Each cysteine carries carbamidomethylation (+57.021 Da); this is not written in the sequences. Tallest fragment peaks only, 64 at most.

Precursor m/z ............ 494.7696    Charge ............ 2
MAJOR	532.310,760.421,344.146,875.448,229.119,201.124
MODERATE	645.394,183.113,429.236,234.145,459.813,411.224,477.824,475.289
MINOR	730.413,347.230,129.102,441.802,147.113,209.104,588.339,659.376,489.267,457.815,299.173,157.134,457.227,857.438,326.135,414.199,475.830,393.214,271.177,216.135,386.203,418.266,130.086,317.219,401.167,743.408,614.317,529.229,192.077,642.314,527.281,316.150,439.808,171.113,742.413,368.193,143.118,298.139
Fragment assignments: 147.113 y1 +K | 234.145 y2 +S | 347.230 y3 +L | 418.266 y4 +A | 475.289 y5 +G | 532.310 y6 +G | 645.394 y7 +I | 760.421 y8 +D | 875.448 y9 +D | 229.119 b2 +ID | 344.146 b3 +D | 457.227 b4 +I | 642.314 b7 +GGA | 129.102 y1-H2O | 130.086 y1-NH3 | 216.135 y2-H2O | 742.413 y8-H2O | 857.438 y9-H2O | 326.135 b3-H2O | 201.124 a2 | 316.150 a3 | 429.236 a4 | 614.317 a7 | 143.118 IG-CO internal | 171.113 IG internal | 299.173 IGGA internal | 401.167 DDIG internal
Top candidate: IDDIGGALSK
Confidence: 99%
Modifications: none; Chemical formula: C42H73N11O16; Monoisotopic mass: 987.5237 Da; Share of listed intensity explained: 79%; Cleavages seen: 9 of 9; Protein: Hemoglobin subunit zeta (HBZ, P02008); Position in protein: 74-83; Species: Homo sapiens; Order not fixed by the main ion series: none

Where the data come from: The sample analysed here came from Homo sapiens. Fragmented using HCD.